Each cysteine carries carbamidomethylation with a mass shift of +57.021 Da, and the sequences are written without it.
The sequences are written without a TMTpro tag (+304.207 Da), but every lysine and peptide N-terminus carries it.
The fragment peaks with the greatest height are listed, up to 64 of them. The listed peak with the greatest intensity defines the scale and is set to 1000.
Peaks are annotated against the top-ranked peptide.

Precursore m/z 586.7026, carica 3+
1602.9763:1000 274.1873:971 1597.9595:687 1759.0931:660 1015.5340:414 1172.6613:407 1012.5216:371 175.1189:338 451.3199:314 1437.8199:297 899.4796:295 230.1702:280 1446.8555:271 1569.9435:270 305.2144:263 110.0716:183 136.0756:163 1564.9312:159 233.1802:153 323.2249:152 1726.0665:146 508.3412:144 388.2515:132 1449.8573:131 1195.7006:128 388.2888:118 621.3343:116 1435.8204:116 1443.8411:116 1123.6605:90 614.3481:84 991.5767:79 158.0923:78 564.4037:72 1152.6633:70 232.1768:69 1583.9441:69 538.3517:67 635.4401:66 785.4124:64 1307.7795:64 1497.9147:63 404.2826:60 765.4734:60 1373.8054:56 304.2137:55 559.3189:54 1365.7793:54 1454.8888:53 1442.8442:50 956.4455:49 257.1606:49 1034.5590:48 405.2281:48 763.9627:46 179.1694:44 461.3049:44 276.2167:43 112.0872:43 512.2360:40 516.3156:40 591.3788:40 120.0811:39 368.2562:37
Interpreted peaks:
451.3199  y1
564.4037  y2
635.4401  y3
1123.6605  b4
1307.7795  b6
305.2144  tag ion
What it could be:
#1 KEQEAIK, very low, 35%
#2 GKAEEALK, very low, 20%
#3 KQEEAIK, very low, 5%
The evidence is split between these peptides.

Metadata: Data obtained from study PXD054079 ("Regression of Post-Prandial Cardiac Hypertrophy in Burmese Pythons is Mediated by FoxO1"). Sample origin: Python bivittatus. The sample: material: heart ventricle tissue; mixed: pooled feeding timepoints (TMT multiplex). Digested with trypsin. Acquisition was done on Q Exactive HF-X. Processing: isotope clusters collapsed and converted to charge 1; other peaks left as measured.